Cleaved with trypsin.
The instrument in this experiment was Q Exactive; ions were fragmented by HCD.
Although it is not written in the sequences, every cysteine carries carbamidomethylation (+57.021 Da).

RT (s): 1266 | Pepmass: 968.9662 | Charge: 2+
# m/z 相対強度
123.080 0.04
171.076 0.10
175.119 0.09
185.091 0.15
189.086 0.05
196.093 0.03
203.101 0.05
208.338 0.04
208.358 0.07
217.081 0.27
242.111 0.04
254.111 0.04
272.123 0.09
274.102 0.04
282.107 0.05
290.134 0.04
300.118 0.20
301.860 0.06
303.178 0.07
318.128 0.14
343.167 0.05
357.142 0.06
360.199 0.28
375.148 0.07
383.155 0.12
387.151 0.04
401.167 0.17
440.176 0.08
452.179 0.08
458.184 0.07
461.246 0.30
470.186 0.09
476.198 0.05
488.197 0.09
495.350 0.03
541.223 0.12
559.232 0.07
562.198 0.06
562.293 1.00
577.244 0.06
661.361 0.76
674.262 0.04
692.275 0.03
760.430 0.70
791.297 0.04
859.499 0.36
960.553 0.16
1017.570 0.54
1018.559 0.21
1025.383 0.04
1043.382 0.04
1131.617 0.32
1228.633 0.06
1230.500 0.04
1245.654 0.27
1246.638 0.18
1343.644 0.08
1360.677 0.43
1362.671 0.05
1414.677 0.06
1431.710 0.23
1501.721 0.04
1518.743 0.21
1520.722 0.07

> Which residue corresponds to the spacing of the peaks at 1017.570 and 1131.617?
Spacing 114.047 -> asparagine (N), residue mass 114.043.

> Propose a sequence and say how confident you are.
TDTTSADNNGTVVVTTGGAR (almost certain)

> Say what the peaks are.
562.293 (y6), 661.361 (y7), 760.430 (y8), 1017.570 (y11), 1360.677 (y14), 859.499 (y9), 1131.617 (y12), 461.246 (y5), 360.199 (y4), 217.081 (b2), 1245.654 (y13), 1431.710 (y15), 1518.743 (y16), 300.118 (b3-H2O), 401.167 (b4-H2O), 960.553 (y10), 185.091 (int. TT-H2O), 318.128 (b3), 488.197 (b5-H2O), 175.119 (y1), 1343.644 (y14-NH3), 303.178 (y3), 559.232 (b6-H2O), 375.148 (int. TSAD), 577.244 (b6), 1414.677 (y15-NH3), 1228.633 (y13-NH3), 189.086 (a2), 343.167 (y4-NH3), 203.101 (int. TT), 1501.721 (y16-NH3), 290.134 (a3), 274.102 (int. SAD), 674.262 (b7-H2O), 692.275 (b7)

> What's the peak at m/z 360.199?
You are looking at y4 at m/z 360.199, which corresponds to the last 4 residues (GGAR), charge 1+.

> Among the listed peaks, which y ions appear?
y1, y3, y4, y5, y6, y7, y8, y9, y10, y11, y12, y13, y14, y15 and y16.

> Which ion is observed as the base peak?
The peak at m/z 562.293 comes from y6, that is, the last 6 residues (TTGGAR), charge 1+.